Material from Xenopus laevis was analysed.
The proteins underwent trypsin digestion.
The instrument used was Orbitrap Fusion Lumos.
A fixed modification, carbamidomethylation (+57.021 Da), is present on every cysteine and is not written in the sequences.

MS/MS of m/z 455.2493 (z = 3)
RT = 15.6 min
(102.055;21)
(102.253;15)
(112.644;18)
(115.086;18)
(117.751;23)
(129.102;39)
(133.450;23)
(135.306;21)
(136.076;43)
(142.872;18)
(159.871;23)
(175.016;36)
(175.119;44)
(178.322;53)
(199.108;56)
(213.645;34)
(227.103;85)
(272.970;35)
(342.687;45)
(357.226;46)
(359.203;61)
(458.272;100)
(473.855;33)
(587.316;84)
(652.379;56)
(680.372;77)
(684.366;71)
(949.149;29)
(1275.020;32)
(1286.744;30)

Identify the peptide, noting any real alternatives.
1. LSRPPEPEVSPR	99%

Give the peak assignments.
imm(E)	102.055
y_1	175.119
int PE-28	199.108
int PE	227.103
y_6^2	342.687
b_3	357.226
y_3	359.203
y_4	458.272
y_5	587.316
a_6	652.379
b_6	680.372
y_6	684.366

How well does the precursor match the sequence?
Referenced to the computed m/z of 455.2491, the error is +0.4 ppm.

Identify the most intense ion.
m/z 458.272 represents y_4, namely the last 4 residues (VSPR), charge 1+.